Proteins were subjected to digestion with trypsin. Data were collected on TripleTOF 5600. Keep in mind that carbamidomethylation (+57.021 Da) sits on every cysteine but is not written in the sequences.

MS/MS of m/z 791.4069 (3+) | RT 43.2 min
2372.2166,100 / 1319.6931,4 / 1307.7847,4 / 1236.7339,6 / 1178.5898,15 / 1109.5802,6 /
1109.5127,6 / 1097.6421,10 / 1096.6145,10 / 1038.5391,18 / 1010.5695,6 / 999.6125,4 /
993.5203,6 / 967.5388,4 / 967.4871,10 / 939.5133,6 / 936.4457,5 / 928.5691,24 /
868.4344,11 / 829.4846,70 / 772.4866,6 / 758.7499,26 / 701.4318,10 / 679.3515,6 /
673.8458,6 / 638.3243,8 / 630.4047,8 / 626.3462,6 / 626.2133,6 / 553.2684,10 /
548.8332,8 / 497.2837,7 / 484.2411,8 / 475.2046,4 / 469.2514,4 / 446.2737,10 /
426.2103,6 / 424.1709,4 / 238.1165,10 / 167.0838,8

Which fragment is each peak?
446.2737,y4+
630.4047,y6+ +AL
701.4318,y7+ +A
772.4866,y8+ +A
829.4846,y9+ +G
928.5691,y10+ +V
999.6125,y11+ +A
548.8332,y12++ +P
497.2837,b4+
868.4344,b8+
967.4871,b9+ +V
1038.5391,b10+ +A
1109.5802,b11+ +A
1236.7339,y14-H3PO4+
426.2103,b8-NH3++
1178.5898,b12-H3PO4+
638.3243,b13-H3PO4++
673.8458,b14-H3PO4++
939.5133,a9+
758.7499,prec-H3PO4+++
2372.2166,prec+

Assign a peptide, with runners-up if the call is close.
RKPDENGAVAAS[Phospho]PAVGAAALGLTR - 0.99